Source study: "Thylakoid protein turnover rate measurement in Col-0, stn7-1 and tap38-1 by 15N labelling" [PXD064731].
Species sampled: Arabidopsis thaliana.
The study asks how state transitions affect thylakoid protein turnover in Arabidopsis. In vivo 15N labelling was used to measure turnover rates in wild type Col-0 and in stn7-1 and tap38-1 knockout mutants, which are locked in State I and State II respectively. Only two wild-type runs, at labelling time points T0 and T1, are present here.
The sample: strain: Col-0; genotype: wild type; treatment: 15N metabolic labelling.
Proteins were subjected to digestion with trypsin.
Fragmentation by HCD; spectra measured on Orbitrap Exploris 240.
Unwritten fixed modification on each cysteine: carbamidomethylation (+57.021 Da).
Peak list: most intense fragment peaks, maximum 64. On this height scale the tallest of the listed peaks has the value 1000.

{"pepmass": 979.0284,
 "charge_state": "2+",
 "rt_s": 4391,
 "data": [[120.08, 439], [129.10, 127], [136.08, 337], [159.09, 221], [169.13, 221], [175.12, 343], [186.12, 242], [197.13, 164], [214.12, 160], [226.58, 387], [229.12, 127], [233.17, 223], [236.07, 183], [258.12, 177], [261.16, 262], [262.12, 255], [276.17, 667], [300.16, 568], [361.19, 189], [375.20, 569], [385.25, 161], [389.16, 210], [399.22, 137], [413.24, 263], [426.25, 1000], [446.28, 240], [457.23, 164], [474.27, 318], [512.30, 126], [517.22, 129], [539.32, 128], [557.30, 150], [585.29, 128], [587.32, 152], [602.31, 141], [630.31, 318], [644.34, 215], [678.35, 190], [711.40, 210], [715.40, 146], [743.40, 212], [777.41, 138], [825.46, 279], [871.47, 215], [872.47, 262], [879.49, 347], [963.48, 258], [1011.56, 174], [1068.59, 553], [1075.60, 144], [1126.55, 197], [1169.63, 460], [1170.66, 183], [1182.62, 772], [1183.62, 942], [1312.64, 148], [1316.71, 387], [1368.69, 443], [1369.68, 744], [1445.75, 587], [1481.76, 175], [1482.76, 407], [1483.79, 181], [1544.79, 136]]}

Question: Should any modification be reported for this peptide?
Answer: No modification to report.

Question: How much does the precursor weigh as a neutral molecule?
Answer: The expression (m/z − 1.00728) × 2 evaluates to 1956.042 Da.

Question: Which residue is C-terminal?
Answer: Residue: arginine (R).

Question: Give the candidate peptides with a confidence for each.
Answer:
- ALDLVEFTGSVSQAIPGPR 99%

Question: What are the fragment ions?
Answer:
* 175.12 = y1 +R
* 426.25 = y4 +PGP
* 825.46 = y8
* 1011.56 = y10 +SV
* 1068.59 = y11 +G
* 1169.63 = y12 +T
* 1316.71 = y13 +F
* 1445.75 = y14 +E
* 300.16 = b3 +ALD
* 413.24 = b4 +L
* 385.25 = a4
* 457.23 = internal DLVE
* 120.08 = imm(F)

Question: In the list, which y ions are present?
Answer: y1, y4, y8, y10, y11, y12, y13 and y14.

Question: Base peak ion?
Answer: m/z 426.25, ion y4, the last 4 residues (PGPR), charge 1+.

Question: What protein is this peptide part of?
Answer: G-patch domain-containing protein (Q9FNN4), residues 193 to 211; the same sequence is also encoded elsewhere (other genes: 3).